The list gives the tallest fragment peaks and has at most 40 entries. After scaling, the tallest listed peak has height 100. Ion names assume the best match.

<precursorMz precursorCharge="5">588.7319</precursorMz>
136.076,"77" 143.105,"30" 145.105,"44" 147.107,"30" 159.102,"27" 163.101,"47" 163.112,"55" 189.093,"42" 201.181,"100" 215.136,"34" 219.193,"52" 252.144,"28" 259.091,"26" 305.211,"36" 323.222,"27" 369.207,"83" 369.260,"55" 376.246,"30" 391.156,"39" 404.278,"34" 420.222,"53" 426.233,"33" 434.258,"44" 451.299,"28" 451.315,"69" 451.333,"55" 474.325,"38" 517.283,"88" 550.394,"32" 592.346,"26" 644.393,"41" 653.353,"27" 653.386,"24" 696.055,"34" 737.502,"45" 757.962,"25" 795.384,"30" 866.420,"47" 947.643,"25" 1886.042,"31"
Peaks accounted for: y4 420.222, y5 +P 517.283, y7 +MF 795.384, y8 +A 866.420, b1 +[+304.2054]-K[+304.2054] 737.502, b1++ 369.260, b3 +PL 947.643, b3++ 474.325, b6++ +PEN 644.393, b8++ +LN 757.962, imm(Y) 136.076, cleaved tag 305.211
Suggested sequence: [+304.2054]-K[+304.2054]PLPENLNYPSLVAMFPASSR (probable)
Mods: an iTRAQ 8-plex tag on the N-terminus and an iTRAQ 8-plex tag on K1; Formula: C120[13C]14H215N33[15N]2O36S; Matched intensity: 33%; Backbone bonds with an ion: 8 of 20; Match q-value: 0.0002; Neutral mass: 2938.623 Da; Residues whose order the peaks leave open: P2-L3, P4-N6, L7-N8, Y9-V13, M15-F16, A18-R21

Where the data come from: Species: Arachis hypogaea. Enzyme used for proteolysis: trypsin. Which instrument? TripleTOF 5600.